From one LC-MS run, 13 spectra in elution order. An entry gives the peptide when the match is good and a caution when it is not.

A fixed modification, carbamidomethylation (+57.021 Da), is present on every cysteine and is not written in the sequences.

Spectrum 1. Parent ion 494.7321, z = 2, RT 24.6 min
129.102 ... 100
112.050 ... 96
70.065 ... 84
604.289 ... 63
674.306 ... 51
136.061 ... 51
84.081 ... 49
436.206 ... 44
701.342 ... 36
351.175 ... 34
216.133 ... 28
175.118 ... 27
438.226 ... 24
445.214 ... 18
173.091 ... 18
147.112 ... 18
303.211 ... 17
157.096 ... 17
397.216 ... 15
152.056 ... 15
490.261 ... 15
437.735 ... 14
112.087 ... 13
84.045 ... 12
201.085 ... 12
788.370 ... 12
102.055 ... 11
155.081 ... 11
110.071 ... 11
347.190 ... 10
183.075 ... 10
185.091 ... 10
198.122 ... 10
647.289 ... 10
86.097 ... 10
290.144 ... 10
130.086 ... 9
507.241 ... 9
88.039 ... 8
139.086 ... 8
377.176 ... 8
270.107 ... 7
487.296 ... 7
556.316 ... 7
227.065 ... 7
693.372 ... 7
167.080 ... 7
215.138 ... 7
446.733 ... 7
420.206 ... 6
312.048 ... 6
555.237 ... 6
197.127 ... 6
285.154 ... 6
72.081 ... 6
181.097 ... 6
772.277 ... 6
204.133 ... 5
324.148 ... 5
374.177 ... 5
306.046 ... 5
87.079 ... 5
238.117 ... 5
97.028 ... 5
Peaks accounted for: 147.112 -> y1 +K; 420.206 -> y4 +SAD; 507.241 -> y5 +S; 604.289 -> y6 +P; 701.342 -> y7 +P; 351.175 -> y7²⁺; 788.370 -> y8 +S; 201.085 -> b2 +EA; 129.102 -> y1-H2O; 130.086 -> y1-NH3; 183.075 -> b2-H2O; 270.107 -> b3-H2O; 102.055 -> a1; 173.091 -> a2; 555.237 -> internal-PPSSAD; 70.065 -> imm. P; 84.045 -> imm. E-H2O; 84.081 -> imm. K-NH3; 88.039 -> imm. D
Proposed peptide: EASPPSSADK, 99%
Modified residues: none
Theoretical neutral mass: 987.4509 Da
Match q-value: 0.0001
Order not shown by the fragments: E1-A2, S7-D9

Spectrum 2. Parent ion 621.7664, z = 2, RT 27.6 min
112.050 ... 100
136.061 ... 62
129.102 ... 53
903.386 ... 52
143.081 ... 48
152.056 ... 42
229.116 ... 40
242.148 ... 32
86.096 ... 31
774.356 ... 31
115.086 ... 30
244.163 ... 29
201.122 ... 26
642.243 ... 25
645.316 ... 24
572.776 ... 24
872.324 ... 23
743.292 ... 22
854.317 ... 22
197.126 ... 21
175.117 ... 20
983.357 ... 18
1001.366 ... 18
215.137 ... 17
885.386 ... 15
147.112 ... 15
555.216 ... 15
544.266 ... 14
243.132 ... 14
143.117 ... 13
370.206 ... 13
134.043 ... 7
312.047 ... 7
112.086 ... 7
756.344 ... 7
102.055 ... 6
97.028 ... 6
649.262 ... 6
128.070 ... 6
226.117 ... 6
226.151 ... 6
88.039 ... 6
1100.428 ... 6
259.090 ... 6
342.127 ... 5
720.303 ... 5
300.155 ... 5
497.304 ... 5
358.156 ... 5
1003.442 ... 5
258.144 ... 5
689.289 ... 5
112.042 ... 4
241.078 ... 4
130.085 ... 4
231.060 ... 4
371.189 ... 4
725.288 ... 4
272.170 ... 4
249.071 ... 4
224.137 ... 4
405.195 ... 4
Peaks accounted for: 147.112 -> y1 +K; 244.163 -> y2 +P; 555.216 -> y5 +SGS[+79.9663]; 642.243 -> y6 +S; 743.292 -> y7 +T; 872.324 -> y8 +E; 1001.366 -> y9 +E; 143.081 -> b2 +AA; 242.148 -> b3 +V; 371.189 -> b4 +E; 129.102 -> y1-H2O; 130.085 -> y1-NH3; 226.151 -> y2-H2O; 370.206 -> y4-H3PO4; 544.266 -> y6-H3PO4; 645.316 -> y7-H3PO4; 774.356 -> y8-H3PO4; 854.317 -> y8-H2O; 983.357 -> y9-H2O; 224.137 -> b3-H2O; 115.086 -> a2; 572.776 -> precursor-H3PO4²⁺; 300.155 -> internal-AVE; 358.156 -> internal-VEE; 102.055 -> imm. E
Proposed peptide: AAVEETSSGS[+79.9663]PK, 95%
Modified residues: phosphorylation on S10
Theoretical neutral mass: 1241.5177 Da
Order not shown by the fragments: S8-S10

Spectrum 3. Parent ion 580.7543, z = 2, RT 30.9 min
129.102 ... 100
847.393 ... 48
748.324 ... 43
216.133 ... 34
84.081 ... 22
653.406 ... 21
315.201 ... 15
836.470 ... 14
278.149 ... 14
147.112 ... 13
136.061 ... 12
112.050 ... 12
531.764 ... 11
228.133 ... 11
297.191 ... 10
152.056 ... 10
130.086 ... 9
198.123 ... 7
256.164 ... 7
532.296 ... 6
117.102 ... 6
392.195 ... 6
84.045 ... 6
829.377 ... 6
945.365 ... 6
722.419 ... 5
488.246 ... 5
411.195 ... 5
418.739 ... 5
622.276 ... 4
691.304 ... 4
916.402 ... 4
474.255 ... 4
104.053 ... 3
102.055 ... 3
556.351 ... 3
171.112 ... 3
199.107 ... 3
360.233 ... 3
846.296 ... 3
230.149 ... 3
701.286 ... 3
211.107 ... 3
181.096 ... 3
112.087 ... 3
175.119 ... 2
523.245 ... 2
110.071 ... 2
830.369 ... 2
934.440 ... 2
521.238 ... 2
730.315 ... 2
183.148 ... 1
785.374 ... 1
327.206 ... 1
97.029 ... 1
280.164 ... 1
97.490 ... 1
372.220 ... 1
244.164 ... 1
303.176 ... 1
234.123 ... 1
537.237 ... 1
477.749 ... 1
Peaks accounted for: 147.112 -> y1 +K; 278.149 -> y2 +M; 392.195 -> y3 +N; 521.238 -> y4 +E; 622.276 -> y5 +T; 846.296 -> y7 +GS[+79.9663]; 945.365 -> y8 +V; 537.237 -> y9²⁺ +K; 216.133 -> b2 +SK; 315.201 -> b3 +V; 372.220 -> b4 +G; 129.102 -> y1-H2O; 130.086 -> y1-NH3; 691.304 -> y6-H3PO4; 748.324 -> y7-H3PO4; 847.393 -> y8-H3PO4; 488.246 -> y9-H3PO4²⁺; 198.123 -> b2-H2O; 199.107 -> b2-NH3; 297.191 -> b3-H2O; 785.374 -> b8-H3PO4; 916.402 -> b9-H3PO4; 531.764 -> precursor-H3PO4²⁺; 84.045 -> imm. E-H2O; 84.081 -> imm. K-NH3; 102.055 -> imm. E; 104.053 -> imm. M
Proposed peptide: SKVGS[+79.9663]TENMK, 90%; or SKVGST[+79.9663]ENMK, 5%
Localization is not certain.
Modified residues: phosphorylation on S5
Theoretical neutral mass: 1159.4944 Da
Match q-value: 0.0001
Order not shown by the fragments: none

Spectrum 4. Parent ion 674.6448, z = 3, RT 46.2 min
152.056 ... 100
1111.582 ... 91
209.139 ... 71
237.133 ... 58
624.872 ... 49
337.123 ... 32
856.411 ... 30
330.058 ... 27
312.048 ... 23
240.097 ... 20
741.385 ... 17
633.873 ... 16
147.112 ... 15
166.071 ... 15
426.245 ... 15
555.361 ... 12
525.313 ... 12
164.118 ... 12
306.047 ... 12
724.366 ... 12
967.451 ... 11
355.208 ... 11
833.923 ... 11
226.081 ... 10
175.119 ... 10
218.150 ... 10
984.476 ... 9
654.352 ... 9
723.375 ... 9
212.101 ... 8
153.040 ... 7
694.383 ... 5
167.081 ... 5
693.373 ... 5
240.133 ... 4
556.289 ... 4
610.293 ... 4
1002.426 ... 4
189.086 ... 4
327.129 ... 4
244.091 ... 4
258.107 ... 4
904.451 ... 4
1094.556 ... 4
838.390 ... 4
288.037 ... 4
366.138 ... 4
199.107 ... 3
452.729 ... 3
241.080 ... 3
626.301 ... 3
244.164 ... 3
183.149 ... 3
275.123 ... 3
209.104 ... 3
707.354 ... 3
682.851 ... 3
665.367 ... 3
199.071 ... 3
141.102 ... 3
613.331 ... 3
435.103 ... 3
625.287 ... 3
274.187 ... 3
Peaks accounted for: 147.112 -> y1 +K; 218.150 -> y2 +A; 355.208 -> y3 +H; 426.245 -> y4 +A; 525.313 -> y5 +V; 654.352 -> y6 +E; 741.385 -> y7 +S; 856.411 -> y8 +D; 984.476 -> y9 +Q; 258.107 -> b2 +EQ; 723.375 -> y7-H2O; 724.366 -> y7-NH3; 967.451 -> y9-NH3; 626.301 -> y12-H3PO4²⁺; 833.923 -> y16-H3PO4²⁺; 240.097 -> b2-H2O; 241.080 -> b2-NH3; 327.129 -> b3-H2O
Proposed peptide: EQSSKLS[+79.9663]PTQDSEVAHAK, 95%
Modified residues: phosphorylation on S7
Theoretical neutral mass: 2020.9103 Da
Order not shown by the fragments: E1-Q2, S3-T9

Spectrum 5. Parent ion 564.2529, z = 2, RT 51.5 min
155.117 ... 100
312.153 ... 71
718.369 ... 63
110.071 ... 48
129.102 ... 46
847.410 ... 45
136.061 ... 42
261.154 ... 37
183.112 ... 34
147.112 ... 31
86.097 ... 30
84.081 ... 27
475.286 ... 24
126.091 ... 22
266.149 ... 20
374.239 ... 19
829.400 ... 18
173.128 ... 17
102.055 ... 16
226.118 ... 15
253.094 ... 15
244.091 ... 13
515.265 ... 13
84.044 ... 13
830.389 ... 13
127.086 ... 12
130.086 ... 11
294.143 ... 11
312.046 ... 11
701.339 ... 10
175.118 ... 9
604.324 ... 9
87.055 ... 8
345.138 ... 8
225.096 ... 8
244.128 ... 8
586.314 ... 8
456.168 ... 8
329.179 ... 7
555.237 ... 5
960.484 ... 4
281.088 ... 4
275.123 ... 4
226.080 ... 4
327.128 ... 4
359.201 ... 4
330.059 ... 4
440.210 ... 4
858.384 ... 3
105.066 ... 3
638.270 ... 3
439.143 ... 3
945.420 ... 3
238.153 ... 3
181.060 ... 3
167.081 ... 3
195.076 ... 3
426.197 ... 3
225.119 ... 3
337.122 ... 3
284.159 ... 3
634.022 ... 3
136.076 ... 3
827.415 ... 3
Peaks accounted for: 147.112 -> y1 +K; 261.154 -> y2 +N; 374.239 -> y3 +L; 475.286 -> y4 +T; 604.324 -> y5 +E; 718.369 -> y6 +N; 847.410 -> y7 +E; 281.088 -> b2 +S[+79.9663]L; 129.102 -> y1-H2O; 130.086 -> y1-NH3; 244.128 -> y2-NH3; 586.314 -> y5-H2O; 701.339 -> y6-NH3; 829.400 -> y7-H2O; 830.389 -> y7-NH3; 183.112 -> b2-H3PO4; 312.153 -> b3-H3PO4; 426.197 -> b4-H3PO4; 253.094 -> a2; 515.265 -> precursor-H3PO4²⁺; 226.080 -> internal-EN-H2O; 244.091 -> internal-EN; 327.128 -> internal-NET-H2O; 329.179 -> internal-TLN; 345.138 -> internal-NET; 84.044 -> imm. E-H2O; 84.081 -> imm. K-NH3; 86.097 -> imm. L/I; 87.055 -> imm. N; 102.055 -> imm. E
Proposed peptide: S[+79.9663]LENETLNK, 99%
Modified residues: phosphorylation on S1
Theoretical neutral mass: 1126.4907 Da
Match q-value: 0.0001
Order not shown by the fragments: S1-L2

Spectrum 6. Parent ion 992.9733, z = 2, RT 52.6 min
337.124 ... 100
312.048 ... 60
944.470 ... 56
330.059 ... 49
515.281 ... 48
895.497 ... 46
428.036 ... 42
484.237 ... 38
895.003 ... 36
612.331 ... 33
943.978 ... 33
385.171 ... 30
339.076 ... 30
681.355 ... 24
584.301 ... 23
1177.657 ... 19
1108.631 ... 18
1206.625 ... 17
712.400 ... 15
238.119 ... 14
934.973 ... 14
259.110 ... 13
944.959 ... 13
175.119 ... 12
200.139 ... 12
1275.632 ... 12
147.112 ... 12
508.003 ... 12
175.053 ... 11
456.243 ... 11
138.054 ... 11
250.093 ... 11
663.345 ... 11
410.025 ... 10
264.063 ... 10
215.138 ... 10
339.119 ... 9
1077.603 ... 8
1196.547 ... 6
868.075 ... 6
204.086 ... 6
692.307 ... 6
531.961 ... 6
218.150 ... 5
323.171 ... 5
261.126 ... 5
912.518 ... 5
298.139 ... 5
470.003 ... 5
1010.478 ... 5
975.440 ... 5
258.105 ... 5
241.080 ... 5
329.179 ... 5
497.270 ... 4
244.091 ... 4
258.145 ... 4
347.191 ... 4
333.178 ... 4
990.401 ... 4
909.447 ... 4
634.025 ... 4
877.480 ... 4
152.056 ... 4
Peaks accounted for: 147.112 -> y1 +K; 218.150 -> y2 +A; 347.191 -> y3 +E; 515.281 -> y5 +PA; 909.447 -> y8 +VKS[+79.9663]; 1010.478 -> y9 +T; 1206.625 -> y11 +PV; 385.171 -> b4; 484.237 -> b5 +V; 612.331 -> b6 +K; 975.440 -> b9 +S[+79.9663]PV; 200.139 -> y2-H2O; 329.179 -> y3-H2O; 497.270 -> y5-H2O; 584.301 -> y6-H3PO4; 712.400 -> y7-H3PO4; 912.518 -> y9-H3PO4; 1108.631 -> y11-H3PO4; 1275.632 -> y12-H3PO4; 238.119 -> b3-H2O; 681.355 -> b7-H3PO4; 877.480 -> b9-H3PO4; 1077.603 -> b11-H3PO4; 456.243 -> a5; 943.978 -> precursor-H3PO4²⁺; 298.139 -> internal-PAE
Proposed peptide: SPAEVKS[+79.9663]PVTVKS[+79.9663]PAEAK, 98%
Modified residues: phosphorylation on S7 and phosphorylation on S13
Theoretical neutral mass: 1983.9319 Da
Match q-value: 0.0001
Order not shown by the fragments: S1-E4, P8-V9, V11-S13, P14-A15

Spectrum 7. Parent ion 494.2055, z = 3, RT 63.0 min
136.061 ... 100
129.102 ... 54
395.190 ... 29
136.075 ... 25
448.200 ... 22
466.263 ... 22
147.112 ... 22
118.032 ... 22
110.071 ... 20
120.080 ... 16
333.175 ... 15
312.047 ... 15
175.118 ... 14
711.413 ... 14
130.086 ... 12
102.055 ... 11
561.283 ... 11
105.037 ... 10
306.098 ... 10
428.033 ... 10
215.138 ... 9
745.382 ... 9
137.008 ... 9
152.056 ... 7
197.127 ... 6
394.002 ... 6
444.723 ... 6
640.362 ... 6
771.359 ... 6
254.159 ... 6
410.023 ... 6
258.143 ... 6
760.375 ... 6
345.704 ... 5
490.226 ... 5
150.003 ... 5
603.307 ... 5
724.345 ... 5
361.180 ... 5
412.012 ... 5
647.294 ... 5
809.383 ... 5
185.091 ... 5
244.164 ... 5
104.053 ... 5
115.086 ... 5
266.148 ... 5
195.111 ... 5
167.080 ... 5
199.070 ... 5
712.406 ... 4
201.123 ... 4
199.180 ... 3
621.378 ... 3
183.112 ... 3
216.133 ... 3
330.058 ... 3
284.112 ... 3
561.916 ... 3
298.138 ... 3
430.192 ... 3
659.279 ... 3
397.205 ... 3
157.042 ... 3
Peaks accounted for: 147.112 -> y1 +K; 333.175 -> y3 +GE; 448.200 -> y4 +D; 561.283 -> y5 +I; 724.345 -> y6 +Y; 216.133 -> b2 +SK; 129.102 -> y1-H2O; 130.086 -> y1-NH3; 258.143 -> y2-H2O; 430.192 -> y4-H2O; 659.279 -> b6-H3PO4; 102.055 -> imm. E; 104.053 -> imm. M; 136.075 -> imm. Y
Proposed peptide: SKS[+79.9663]EMNYIDGEK, 90%; or S[+79.9663]KSEMNYIDGEK, 5%
Localization is not certain.
Modified residues: phosphorylation on S3
Theoretical neutral mass: 1479.5953 Da
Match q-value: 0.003
Order not shown by the fragments: S1-K2, S3-N6, G10-E11

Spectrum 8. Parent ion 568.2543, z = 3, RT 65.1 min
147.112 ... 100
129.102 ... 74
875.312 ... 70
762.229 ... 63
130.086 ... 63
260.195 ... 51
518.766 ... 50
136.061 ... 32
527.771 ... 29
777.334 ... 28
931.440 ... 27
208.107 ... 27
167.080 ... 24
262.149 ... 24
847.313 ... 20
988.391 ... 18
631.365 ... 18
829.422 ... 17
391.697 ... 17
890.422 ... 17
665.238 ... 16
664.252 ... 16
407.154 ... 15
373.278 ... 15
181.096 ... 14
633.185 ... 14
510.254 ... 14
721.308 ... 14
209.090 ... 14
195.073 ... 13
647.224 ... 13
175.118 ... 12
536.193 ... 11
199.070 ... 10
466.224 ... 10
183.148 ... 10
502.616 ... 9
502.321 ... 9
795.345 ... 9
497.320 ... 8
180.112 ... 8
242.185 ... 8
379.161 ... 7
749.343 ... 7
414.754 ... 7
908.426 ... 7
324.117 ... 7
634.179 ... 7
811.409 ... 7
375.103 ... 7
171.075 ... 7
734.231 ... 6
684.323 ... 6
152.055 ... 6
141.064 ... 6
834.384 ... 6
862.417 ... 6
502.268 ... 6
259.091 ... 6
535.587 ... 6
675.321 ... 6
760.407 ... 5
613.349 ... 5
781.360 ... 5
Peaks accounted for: 175.118 -> y1 +R; 262.149 -> y2 +S; 721.308 -> y6; 834.384 -> y7 +L; 931.440 -> y8 +P; 466.224 -> y8²⁺; 684.323 -> y12²⁺; 675.321 -> y12-H2O²⁺; 141.064 -> b2-H3PO4; 535.587 -> precursor-H3PO4³⁺
Proposed peptide: AS[+79.9663]PELGHPLSQEDSR, 90%
Modified residues: phosphorylation on S2
Theoretical neutral mass: 1701.7359 Da
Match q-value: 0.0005
Order not shown by the fragments: A1-P3, E4-H7, S10-D13

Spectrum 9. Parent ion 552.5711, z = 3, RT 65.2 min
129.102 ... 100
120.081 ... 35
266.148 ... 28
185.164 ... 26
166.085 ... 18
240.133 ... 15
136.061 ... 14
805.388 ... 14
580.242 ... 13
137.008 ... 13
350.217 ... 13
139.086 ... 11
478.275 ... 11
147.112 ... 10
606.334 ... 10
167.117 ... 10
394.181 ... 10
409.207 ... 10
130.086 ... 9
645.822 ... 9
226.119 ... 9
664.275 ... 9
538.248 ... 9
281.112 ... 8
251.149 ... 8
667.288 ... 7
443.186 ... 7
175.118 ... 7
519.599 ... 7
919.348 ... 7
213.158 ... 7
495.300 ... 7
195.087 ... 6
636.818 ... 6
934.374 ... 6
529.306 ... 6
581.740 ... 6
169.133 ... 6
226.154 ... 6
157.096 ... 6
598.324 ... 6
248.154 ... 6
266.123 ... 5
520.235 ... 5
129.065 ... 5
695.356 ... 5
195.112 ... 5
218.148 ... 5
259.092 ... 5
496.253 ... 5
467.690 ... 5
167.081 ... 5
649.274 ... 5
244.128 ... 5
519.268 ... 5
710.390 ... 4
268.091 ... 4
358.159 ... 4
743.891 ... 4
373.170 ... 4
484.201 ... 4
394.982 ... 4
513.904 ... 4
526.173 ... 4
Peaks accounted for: 166.085 -> y1 +F; 281.112 -> y2 +D; 409.207 -> y3 +K; 538.248 -> y4 +E; 667.288 -> y5 +E; 213.158 -> b2 +VL; 350.217 -> b3 +H; 478.275 -> b5 +GA; 606.334 -> b6 +Q; 520.235 -> y4-H2O; 649.274 -> y5-H2O; 185.164 -> a2; 266.123 -> internal-HGA; 373.170 -> internal-EKD; 394.181 -> internal-HGAQ; 120.081 -> imm. F
Proposed peptide: VLHGAQTS[+79.9663]DEEKDF, 55%; or VLHGAQT[+79.9663]SDEEKDF, 40%
Localization is not certain.

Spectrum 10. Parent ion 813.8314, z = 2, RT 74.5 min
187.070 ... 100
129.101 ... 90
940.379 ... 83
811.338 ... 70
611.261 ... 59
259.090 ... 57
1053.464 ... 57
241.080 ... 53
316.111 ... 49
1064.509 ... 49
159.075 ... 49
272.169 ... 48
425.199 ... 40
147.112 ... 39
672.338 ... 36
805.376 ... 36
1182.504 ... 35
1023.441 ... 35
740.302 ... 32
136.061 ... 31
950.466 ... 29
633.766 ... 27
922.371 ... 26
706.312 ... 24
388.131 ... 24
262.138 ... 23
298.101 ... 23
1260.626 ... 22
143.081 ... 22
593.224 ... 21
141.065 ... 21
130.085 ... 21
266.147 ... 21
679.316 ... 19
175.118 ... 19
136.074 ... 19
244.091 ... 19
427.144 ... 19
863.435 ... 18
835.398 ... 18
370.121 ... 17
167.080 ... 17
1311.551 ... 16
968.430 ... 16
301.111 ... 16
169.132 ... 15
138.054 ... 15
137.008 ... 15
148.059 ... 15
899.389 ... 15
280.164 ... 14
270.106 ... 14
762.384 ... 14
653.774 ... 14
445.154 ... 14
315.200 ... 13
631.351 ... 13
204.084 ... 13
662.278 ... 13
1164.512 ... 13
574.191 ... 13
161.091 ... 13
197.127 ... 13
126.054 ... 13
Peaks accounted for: 147.112 -> y1 +K; 262.138 -> y2 +D; 425.199 -> y3 +Y; 611.261 -> y5 +GE; 740.302 -> y6 +E; 811.338 -> y7 +A; 940.379 -> y8 +E; 1053.464 -> y9 +I; 1182.504 -> y10 +E; 1311.551 -> y11 +E; 187.070 -> b2 +GE; 316.111 -> b3 +E; 445.154 -> b4 +E; 574.191 -> b5 +E; 129.101 -> y1-H2O; 130.085 -> y1-NH3; 922.371 -> y8-H2O; 298.101 -> b3-H2O; 427.144 -> b4-H2O; 159.075 -> a2; 241.080 -> internal-EE-H2O; 259.090 -> internal-EE; 370.121 -> internal-EEE-H2O; 388.131 -> internal-EEE; 136.074 -> imm. Y
Proposed peptide: GEEEEIEAEGEYDK, 90%
Modified residues: none
Theoretical neutral mass: 1625.6581 Da
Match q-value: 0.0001
Order not shown by the fragments: G1-E2, G10-E11

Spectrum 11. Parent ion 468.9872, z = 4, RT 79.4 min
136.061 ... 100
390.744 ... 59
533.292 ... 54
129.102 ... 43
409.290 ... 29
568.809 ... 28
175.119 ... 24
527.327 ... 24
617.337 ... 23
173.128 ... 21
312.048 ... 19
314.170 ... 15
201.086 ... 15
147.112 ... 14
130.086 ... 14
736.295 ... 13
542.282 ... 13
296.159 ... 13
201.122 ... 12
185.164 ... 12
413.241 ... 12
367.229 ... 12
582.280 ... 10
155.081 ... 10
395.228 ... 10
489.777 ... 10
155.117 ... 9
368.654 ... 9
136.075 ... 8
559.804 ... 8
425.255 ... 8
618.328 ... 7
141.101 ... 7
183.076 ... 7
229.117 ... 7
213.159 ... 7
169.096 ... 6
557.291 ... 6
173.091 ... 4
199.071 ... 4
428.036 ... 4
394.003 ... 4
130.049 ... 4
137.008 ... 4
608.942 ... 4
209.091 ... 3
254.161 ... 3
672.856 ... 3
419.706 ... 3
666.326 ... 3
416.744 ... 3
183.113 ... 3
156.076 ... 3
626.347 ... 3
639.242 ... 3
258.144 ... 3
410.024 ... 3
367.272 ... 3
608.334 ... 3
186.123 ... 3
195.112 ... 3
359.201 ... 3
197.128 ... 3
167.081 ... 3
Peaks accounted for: 175.119 -> y1 +R; 527.327 -> y5; 390.744 -> y7²⁺ +PR; 582.280 -> y10²⁺ +SES[+79.9663]; 666.326 -> y12²⁺ +PA; 201.086 -> b2 +EA; 314.170 -> b3 +L; 413.241 -> b4 +V; 542.282 -> b5 +E; 425.255 -> y8-H3PO4²⁺; 489.777 -> y9-H3PO4²⁺; 533.292 -> y10-H3PO4²⁺; 568.809 -> y11-H3PO4²⁺; 617.337 -> y12-H3PO4²⁺; 183.076 -> b2-H2O; 296.159 -> b3-H2O; 395.228 -> b4-H2O; 173.091 -> a2; 141.101 -> internal-PA-CO; 169.096 -> internal-PA; 185.164 -> internal-LV-CO; 201.122 -> internal-VE-CO; 213.159 -> internal-LV; 229.117 -> internal-VE; 254.161 -> internal-PR
Proposed peptide: EALVEPASES[+79.9663]PRPALAR, 99%
Modified residues: phosphorylation on S10
Theoretical neutral mass: 1871.9142 Da
Order not shown by the fragments: E1-A2, P6-A7, S8-S10, P11-R12, P13-A16

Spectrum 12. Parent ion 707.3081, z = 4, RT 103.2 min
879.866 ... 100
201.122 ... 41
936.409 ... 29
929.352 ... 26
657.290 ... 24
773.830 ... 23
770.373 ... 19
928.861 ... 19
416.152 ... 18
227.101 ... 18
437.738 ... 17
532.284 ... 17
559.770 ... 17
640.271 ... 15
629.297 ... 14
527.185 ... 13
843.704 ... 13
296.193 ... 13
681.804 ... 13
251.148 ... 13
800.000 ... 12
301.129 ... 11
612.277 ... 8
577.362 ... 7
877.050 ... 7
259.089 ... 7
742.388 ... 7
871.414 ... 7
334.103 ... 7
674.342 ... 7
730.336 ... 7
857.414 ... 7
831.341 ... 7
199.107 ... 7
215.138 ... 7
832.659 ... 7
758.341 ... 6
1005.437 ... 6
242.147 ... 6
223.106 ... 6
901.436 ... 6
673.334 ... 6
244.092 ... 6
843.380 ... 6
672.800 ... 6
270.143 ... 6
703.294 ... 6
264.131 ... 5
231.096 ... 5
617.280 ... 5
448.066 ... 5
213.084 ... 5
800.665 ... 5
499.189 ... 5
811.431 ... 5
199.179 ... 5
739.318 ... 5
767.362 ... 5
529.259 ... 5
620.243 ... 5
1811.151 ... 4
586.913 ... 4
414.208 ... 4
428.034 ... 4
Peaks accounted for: 437.738 -> y7²⁺; 559.770 -> y9²⁺ +ED; 617.280 -> y10²⁺ +D; 681.804 -> y11²⁺ +E; 739.318 -> y12²⁺ +D; 928.861 -> y15²⁺ +PDS[+79.9663]; 201.122 -> b2 +VT; 857.414 -> b7; 672.800 -> y11-H2O²⁺; 773.830 -> y13-H3PO4²⁺; 831.341 -> y14-H3PO4²⁺; 879.866 -> y15-H3PO4²⁺; 936.409 -> y16-H3PO4²⁺; 296.193 -> b3-H2O; 213.084 -> internal-PD; 215.138 -> internal-TL; 231.096 -> internal-ET; 242.147 -> internal-LQ; 244.092 -> internal-QD; 251.148 -> internal-HL; 259.089 -> internal-EE; 301.129 -> internal-YH; 414.208 -> internal-YHL; 416.152 -> internal-DYH
Proposed peptide: VTLQDYHLPDS[+79.9663]DEDEDEETAIRR, 90%
Modified residues: phosphorylation on S11
Theoretical neutral mass: 2825.2029 Da
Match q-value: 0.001
Order not shown by the fragments: V1-T2, L3-H7, P9-S11, E15-D16, E17-R23

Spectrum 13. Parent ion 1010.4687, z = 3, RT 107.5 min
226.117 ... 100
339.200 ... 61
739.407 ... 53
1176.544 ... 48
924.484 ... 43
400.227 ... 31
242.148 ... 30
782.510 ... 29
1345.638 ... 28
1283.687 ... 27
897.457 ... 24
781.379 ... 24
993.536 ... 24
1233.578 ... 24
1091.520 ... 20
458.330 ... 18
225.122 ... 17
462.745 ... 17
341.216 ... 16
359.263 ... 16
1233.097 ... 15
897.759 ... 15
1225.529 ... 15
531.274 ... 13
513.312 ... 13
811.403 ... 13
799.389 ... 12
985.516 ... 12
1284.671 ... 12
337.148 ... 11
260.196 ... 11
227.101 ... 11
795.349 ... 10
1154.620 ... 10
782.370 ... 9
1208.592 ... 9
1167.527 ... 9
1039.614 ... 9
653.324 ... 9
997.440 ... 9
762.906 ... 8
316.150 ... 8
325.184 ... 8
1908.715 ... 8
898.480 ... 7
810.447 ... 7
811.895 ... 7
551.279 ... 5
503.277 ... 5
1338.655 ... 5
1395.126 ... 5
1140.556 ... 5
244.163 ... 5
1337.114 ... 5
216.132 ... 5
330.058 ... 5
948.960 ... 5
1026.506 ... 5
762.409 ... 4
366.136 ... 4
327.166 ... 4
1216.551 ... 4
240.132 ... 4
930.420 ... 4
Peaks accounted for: 260.196 -> y2 +LK; 359.263 -> y3 +V; 458.330 -> y4 +V; 782.510 -> y7 +PQV; 1039.614 -> y9 +EQ; 1154.620 -> y10 +D; 1283.687 -> y11 +E; 997.440 -> y17²⁺; 1225.529 -> y21²⁺; 242.148 -> b2 +IQ; 339.200 -> b3 +P; 1176.544 -> y21-H3PO4²⁺; 1233.097 -> y22-H3PO4²⁺; 1337.114 -> y23-H2O²⁺; 1345.638 -> y24-H3PO4²⁺; 225.122 -> b2-NH3; 325.184 -> internal-PQV; 551.279 -> internal-PQLPD
Proposed peptide: IQPQLPDEDGNES[+79.9663]DKEDEQPQVVVLK, 90%
Modified residues: phosphorylation on S13
Theoretical neutral mass: 3028.3914 Da
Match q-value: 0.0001
Order not shown by the fragments: I1-Q2, Q4-L5, P6-D9, G10-K15, E18-Q19, P20-V22, L25-K26

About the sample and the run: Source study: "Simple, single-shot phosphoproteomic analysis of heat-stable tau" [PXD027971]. Species listed for the study: Macaca mulatta and Rattus norvegicus. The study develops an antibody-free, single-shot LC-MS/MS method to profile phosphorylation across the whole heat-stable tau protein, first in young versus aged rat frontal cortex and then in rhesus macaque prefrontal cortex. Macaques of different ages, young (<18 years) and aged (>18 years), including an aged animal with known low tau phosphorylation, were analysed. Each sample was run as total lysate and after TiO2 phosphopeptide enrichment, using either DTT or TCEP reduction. For digestion, trypsin was used. Data acquired on Q Exactive.